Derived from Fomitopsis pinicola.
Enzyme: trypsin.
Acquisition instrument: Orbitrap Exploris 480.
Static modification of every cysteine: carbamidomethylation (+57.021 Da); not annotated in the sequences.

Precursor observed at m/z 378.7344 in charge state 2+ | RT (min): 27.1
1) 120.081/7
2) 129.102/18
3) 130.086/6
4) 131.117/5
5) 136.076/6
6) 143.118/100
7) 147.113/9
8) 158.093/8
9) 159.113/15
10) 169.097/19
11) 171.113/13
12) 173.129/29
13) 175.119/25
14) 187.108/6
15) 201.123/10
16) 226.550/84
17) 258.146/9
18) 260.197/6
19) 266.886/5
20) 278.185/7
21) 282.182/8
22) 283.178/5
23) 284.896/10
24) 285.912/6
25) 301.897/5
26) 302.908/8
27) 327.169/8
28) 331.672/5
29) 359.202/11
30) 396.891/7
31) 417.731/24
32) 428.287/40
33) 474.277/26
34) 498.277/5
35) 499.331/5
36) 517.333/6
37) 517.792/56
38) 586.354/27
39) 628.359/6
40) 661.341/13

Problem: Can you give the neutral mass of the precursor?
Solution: 755.454 Da, from (m/z − 1.00728) × 2.

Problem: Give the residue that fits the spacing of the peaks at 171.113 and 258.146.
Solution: The peaks are 87.033 apart, matching serine (S) with residue mass 87.032.

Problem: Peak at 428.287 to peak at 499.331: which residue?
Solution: That is a gap of 71.044, so it matches alanine (A) (residue mass 71.037).

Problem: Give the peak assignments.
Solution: 147.11 -> y1 | 260.20 -> y2 | 428.29 -> y4 | 499.33 -> y5 | 586.35 -> y6 | 171.11 -> b2 | 258.15 -> b3 | 129.10 -> y1-H2O | 130.09 -> y1-NH3 | 143.12 -> a2 | 282.18 -> int. PAI | 327.17 -> int. SAPA

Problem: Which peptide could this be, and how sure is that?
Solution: GLSAPAIK
Chance of being right: 99%

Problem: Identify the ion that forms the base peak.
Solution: Identity of m/z 143.118: a2 - the first 2 residues (GL), charge 1+, minus CO.

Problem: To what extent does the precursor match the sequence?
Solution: Theoretical m/z 378.7343; mass error +0.1 ppm.